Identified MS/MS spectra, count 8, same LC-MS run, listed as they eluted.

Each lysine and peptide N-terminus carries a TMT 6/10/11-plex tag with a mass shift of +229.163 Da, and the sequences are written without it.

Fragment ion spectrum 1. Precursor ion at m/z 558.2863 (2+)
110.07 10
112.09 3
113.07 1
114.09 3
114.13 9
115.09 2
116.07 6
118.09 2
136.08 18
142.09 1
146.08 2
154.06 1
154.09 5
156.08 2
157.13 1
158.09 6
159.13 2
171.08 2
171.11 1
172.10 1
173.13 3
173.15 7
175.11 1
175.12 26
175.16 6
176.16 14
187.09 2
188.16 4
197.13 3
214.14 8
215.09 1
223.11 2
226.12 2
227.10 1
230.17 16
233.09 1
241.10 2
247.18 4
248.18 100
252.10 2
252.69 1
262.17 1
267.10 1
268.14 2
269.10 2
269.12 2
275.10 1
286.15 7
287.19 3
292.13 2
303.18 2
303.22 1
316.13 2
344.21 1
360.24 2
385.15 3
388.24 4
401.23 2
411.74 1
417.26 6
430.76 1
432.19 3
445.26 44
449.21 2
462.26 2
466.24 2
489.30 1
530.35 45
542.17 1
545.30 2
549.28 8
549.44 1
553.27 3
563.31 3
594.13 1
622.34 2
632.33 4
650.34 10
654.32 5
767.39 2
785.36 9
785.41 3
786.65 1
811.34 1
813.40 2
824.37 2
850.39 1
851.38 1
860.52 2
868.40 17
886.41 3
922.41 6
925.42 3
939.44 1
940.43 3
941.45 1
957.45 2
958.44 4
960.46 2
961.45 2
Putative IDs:
1. TMTSYQR	very strong, 99%
Annotation: 112.09 imm. R-NH3; 136.08 imm. Y; 158.09 y1-NH3; 175.12 y1; 230.17 cleaved tag; 286.15 y2-NH3; 303.18 y2; 303.22 a1; 449.21 y3-NH3; 462.26 b2; 466.24 y3; 545.30 b3-H2O; 549.28 prec-H2O 2+; 553.27 y4; 563.31 b3; 622.34 a4; 632.33 b4-H2O; 650.34 b4; 654.32 y5; 785.36 y6; 785.41 a5; 813.40 b5

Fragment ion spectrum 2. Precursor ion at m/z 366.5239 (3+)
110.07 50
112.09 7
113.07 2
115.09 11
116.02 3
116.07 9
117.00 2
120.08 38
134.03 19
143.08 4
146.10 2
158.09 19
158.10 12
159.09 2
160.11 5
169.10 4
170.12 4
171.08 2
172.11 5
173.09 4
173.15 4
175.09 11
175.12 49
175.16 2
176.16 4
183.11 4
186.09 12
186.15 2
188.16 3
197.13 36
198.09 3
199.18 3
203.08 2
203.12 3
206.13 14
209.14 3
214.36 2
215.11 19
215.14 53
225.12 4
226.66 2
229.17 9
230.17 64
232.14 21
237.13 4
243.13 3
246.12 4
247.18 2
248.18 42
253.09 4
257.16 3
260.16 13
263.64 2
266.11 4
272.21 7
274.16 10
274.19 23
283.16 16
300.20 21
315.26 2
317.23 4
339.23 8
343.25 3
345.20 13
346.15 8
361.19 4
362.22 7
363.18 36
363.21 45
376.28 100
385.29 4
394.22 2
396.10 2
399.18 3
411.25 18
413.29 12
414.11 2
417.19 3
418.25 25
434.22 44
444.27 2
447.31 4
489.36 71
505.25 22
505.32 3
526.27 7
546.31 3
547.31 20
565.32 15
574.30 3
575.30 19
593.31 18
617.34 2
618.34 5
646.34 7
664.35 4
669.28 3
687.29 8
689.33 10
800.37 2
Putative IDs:
1. DTFAAMGR	very strong, 99%
Annotation: 112.09 imm. R-NH3; 120.08 imm. F; 158.09 y1-NH3; 175.12 y1; 215.11 y2-NH3; 230.17 cleaved tag; 232.14 y2; 345.20 b1; 346.15 y3-NH3; 363.18 y3; 417.19 y4-NH3; 418.25 a2; 434.22 y4; 505.25 y5; 565.32 a3; 575.30 b3-H2O; 593.31 b3; 646.34 b4-H2O; 664.35 b4

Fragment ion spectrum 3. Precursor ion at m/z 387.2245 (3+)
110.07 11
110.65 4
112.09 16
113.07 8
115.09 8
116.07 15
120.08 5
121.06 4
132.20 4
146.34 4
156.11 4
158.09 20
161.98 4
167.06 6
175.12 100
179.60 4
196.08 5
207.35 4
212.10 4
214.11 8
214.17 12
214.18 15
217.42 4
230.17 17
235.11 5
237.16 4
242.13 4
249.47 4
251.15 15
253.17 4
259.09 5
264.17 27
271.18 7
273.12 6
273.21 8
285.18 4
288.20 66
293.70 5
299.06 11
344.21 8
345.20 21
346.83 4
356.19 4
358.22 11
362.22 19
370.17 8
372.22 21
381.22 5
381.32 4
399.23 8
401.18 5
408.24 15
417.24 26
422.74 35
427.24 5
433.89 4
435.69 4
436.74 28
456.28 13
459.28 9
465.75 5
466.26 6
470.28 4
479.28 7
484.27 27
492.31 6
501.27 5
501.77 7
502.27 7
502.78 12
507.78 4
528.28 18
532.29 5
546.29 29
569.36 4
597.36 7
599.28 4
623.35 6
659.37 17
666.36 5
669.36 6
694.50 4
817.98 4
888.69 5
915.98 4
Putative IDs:
1. DRIEEIR	very strong, 98%
Annotation: 112.09 imm. R-NH3; 158.09 y1-NH3; 175.12 y1; 230.17 cleaved tag; 251.15 b2 2+; 259.09 internal EE; 271.18 y2-NH3; 288.20 y2; 345.20 b1; 372.22 b4 2+; 381.22 prec-H2O 3+; 399.23 y3-H2O; 408.24 y6 2+; 417.24 y3; 436.74 b5 2+; 484.27 b2-NH3; 528.28 y4-H2O; 546.29 y4; 597.36 b3-NH3; 659.37 y5

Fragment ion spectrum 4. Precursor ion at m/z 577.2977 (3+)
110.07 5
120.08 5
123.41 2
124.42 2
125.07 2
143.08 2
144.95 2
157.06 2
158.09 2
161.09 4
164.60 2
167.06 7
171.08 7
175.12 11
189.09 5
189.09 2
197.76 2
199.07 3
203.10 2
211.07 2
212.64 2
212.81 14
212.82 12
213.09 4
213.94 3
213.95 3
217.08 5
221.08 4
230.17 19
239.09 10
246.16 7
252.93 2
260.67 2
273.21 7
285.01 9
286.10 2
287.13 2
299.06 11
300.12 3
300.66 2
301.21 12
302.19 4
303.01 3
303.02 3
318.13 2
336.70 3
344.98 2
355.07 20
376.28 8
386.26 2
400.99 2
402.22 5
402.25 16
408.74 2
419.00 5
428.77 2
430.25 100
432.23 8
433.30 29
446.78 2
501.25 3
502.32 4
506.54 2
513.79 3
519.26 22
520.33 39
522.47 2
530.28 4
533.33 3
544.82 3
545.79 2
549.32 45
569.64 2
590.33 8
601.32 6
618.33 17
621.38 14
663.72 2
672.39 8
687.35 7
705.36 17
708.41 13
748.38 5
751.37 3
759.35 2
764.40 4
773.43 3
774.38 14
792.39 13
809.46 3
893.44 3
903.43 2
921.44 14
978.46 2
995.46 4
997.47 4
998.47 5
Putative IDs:
1. SDSVSSETSTSGK	very strong, 99%
Annotation: 230.17 cleaved tag; 260.67 y3 2+; 300.12 internal SET-H2O; 302.19 y4-H2O 2+; 318.13 internal SET; 376.28 y1; 432.23 b2; 433.30 y2; 501.25 b3-H2O; 502.32 y3-H2O; 519.26 b3; 520.33 y3; 590.33 a4; 618.33 b4; 621.38 y4; 687.35 b5-H2O; 705.36 b5; 708.41 y5; 764.40 a6; 774.38 b6-H2O; 792.39 b6; 809.46 y6; 893.44 a7; 903.43 b7-H2O; 921.44 b7

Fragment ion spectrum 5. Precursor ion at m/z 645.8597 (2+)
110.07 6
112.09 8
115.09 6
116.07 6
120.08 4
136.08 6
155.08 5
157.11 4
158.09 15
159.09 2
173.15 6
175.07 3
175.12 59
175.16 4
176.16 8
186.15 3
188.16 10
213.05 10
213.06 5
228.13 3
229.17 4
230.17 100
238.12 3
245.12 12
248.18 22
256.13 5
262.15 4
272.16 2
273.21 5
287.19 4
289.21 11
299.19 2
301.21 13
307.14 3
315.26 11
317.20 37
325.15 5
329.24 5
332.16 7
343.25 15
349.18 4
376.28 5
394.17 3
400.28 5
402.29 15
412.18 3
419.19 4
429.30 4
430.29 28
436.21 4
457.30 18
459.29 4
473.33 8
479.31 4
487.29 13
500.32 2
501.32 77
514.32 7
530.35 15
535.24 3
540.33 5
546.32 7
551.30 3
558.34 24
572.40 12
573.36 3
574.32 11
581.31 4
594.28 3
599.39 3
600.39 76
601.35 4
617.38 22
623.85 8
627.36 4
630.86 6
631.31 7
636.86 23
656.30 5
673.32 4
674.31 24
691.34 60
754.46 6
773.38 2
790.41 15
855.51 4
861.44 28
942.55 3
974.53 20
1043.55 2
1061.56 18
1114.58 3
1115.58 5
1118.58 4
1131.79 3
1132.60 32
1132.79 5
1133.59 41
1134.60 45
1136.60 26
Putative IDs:
1. SIAVPGTSSSR	very strong, 99%
Annotation: 112.09 imm. R-NH3; 155.08 internal PG; 157.11 y1-H2O; 158.09 y1-NH3; 175.07 internal SS; 175.12 y1; 230.17 cleaved tag; 238.12 internal PGT-H2O; 245.12 y2-NH3; 256.13 internal PGT; 262.15 y2; 289.21 a1; 317.20 b1; 332.16 y3-NH3; 349.18 y3; 402.29 a2; 419.19 y4-NH3; 430.29 b2; 436.21 y4; 473.33 a3; 501.32 b3; 572.40 a4; 594.28 y6; 600.39 b4; 636.86 prec-H2O 2+; 673.32 y7-H2O; 674.31 y7-NH3; 691.34 y7; 754.46 b6; 773.38 y8-NH3; 790.41 y8; 855.51 b7; 861.44 y9; 942.55 b8; 974.53 y10

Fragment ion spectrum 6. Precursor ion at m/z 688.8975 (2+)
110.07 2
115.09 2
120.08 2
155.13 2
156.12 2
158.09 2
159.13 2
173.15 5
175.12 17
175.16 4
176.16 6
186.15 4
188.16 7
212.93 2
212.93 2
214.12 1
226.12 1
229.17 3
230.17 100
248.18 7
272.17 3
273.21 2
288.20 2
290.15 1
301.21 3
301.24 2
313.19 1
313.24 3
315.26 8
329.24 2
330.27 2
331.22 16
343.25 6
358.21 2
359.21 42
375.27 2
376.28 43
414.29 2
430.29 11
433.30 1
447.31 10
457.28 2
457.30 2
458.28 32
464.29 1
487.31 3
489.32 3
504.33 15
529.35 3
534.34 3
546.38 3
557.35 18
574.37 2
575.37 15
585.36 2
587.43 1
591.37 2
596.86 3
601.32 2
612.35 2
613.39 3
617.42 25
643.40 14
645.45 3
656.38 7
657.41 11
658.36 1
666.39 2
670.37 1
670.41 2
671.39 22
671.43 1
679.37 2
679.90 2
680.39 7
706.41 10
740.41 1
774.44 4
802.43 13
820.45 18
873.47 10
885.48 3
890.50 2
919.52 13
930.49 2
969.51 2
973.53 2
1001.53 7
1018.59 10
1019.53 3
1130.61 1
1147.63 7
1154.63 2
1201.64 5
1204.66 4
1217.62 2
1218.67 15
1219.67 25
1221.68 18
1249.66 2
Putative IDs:
1. EVVNMAQK	very strong, 99%
Annotation: 214.12 internal VN; 230.17 cleaved tag; 313.19 internal VVN; 331.22 a1; 359.21 b1; 376.28 y1; 430.29 a2; 458.28 b2; 487.31 y2-NH3; 504.33 y2; 529.35 a3; 557.35 b3; 575.37 y3; 643.40 a4; 671.39 b4; 679.90 prec-H2O 2+; 680.39 prec-NH3 2+; 706.41 y4; 774.44 a5; 802.43 b5; 820.45 y5; 873.47 b6; 919.52 y6; 973.53 a7; 1001.53 b7; 1018.59 y7

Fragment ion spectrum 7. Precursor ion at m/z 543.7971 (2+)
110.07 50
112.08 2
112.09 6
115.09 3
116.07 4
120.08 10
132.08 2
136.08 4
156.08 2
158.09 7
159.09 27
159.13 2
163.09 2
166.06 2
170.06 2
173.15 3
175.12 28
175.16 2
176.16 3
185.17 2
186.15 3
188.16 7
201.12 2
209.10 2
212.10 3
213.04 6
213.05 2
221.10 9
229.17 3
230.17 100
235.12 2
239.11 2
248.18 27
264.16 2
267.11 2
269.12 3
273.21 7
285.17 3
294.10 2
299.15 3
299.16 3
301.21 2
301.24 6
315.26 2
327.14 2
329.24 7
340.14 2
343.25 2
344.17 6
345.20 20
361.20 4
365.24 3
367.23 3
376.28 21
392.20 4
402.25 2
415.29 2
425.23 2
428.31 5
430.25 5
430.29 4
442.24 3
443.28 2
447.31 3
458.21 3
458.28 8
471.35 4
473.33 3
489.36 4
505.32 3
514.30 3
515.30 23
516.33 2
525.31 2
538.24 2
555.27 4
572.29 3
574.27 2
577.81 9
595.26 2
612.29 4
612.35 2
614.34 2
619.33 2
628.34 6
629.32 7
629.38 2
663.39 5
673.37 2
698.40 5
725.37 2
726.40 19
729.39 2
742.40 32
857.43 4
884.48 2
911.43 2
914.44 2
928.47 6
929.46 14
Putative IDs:
1. DLGPNWR	very strong, 99%
Annotation: 112.09 imm. R-NH3; 158.09 y1-NH3; 159.09 imm. W; 175.12 y1; 230.17 cleaved tag; 269.12 internal GPN; 344.17 y2-NH3; 345.20 b1; 361.20 y2; 430.29 a2; 458.21 y3-NH3; 458.28 b2; 515.30 b3; 555.27 y4-NH3; 572.29 y4; 612.29 y5-NH3; 612.35 b4; 629.32 y5; 698.40 a5; 725.37 y6-NH3; 726.40 b5; 742.40 y6

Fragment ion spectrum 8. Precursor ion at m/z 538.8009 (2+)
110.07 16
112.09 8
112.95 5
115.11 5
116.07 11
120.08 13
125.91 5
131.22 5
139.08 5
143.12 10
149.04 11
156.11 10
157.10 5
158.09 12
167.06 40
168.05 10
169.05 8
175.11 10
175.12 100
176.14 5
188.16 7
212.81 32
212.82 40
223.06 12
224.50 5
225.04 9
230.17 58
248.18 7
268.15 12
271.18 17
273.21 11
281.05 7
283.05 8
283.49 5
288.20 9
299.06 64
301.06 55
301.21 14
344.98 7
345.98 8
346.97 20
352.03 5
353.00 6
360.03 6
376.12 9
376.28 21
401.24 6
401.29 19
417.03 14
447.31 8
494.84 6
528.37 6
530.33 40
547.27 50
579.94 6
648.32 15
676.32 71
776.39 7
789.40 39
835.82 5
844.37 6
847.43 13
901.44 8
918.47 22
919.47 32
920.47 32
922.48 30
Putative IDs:
1. AMDELLR	very strong, 99%
Annotation: 112.09 imm. R-NH3; 158.09 y1-NH3; 175.12 y1; 230.17 cleaved tag; 271.18 y2-NH3; 273.21 a1; 288.20 y2; 301.21 b1; 376.12 internal MDE; 401.29 y3; 530.33 y4; 547.27 b3; 648.32 a4; 676.32 b4; 776.39 y6; 789.40 b5

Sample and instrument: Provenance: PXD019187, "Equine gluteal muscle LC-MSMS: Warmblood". Source organism: Equus caballus. Experimental condition: strain: Warmblood; material: gluteus medius muscle; mixed groups: myofibrillar myopathy and control horses in one TMT10 set; extract: RIPA buffer protein extract, tryptic peptides. Proteolysis: trypsin. Measured on Q Exactive HF.